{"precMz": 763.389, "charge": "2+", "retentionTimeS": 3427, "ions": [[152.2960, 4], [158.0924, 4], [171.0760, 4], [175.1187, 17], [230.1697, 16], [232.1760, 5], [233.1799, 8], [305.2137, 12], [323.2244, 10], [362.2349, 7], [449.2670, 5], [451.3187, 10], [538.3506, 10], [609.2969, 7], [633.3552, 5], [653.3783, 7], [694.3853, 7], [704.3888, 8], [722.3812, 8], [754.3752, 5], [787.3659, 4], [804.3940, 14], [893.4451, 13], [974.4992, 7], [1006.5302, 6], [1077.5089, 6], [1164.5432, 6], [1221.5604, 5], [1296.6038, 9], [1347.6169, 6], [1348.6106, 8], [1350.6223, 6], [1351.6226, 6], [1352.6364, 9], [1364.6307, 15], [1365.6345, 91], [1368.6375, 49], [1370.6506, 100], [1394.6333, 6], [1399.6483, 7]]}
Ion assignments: [(158.0924, "y1-NH3"), (175.1187, "y1"), (305.2137, "tag ion"), (362.2349, "b1"), (449.2670, "b2"), (609.2969, "b4"), (694.3853, "a5"), (722.3812, "b5"), (754.3752, "precursor-H2O²⁺"), (787.3659, "y10-NH3"), (804.3940, "y10"), (893.4451, "b8"), (974.4992, "y12"), (1006.5302, "b9"), (1077.5089, "y13"), (1164.5432, "y14")]
Ranking:
1. [TMTpro]-GSCGIGGGIGGGSSR (confident)
Modifications: a TMTpro tag on the N-terminus; Cleavages seen: 8 of 14; Residues the ladder does not order: G10-S14

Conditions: Organism: Homo sapiens. The sample was digested using trypsin. Spectra were acquired by HCD fragmentation; the instrument was Orbitrap Exploris 480.